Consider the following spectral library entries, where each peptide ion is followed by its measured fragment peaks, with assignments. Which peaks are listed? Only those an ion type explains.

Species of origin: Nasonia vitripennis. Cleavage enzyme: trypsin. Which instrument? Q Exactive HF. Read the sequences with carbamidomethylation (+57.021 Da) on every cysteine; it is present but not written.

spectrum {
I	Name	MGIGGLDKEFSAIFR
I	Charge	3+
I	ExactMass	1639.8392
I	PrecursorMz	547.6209
# Peak m/z	intensity	label
120.081	34	immonium F
143.118	25	int. GI-CO
158.092	3	y1-NH3
161.074	9	a2
171.112	11	int. GI
175.119	22	y1
189.069	44	b2
228.134	13	int. GIG
244.129	14	int. DK
261.159	2	int. IF
274.157	2	a3
285.155	7	int. GIGG
302.153	10	b3
305.160	7	y2-NH3
322.186	16	y2
343.161	13	int. GGLD
435.270	14	y3
499.278	13	y8^2
506.307	22	y4
556.790	11	y9^2
593.339	48	y5
613.333	5	y10^2
641.841	16	y11^2
661.348	12	y12-H2O^2
670.352	100	y12^2
726.893	22	y13^2
740.407	60	y6
746.404	7	y14-H2O^2
755.406	85	y14^2
851.438	5	y7-H2O
869.450	58	y7
901.448	4	b9
997.542	22	y8
1112.573	25	y9
1339.699	7	y12
}
ID confidence: 0.99

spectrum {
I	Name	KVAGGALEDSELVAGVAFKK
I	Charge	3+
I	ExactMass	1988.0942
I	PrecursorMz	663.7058
# Peak m/z	intensity	label
143.117	13	int. VA-CO
147.112	20	y1
171.113	6	int. VA
215.139	6	int. LE-CO
228.133	12	int. VAG
228.170	10	b2
243.132	9	int. LE
275.206	10	y2
276.171	5	int. FK
299.169	6	int. GGAL
422.275	5	y3
455.736	5	b10-H2O^2
484.285	6	b6
493.310	17	y4
520.252	5	b11-H2O^2
597.368	12	b7
649.403	45	y6
720.440	100	y7
817.451	14	y16^2
819.511	55	y8
841.444	17	b9
881.460	15	y18^2
910.462	5	b10-H2O
911.444	17	b10-NH3
928.469	14	b10
932.597	22	y9
1039.495	6	b11-H2O
1040.495	11	b11-NH3
1057.514	71	b11
1148.662	5	y11
1170.602	39	b12
}
ID confidence: 0.99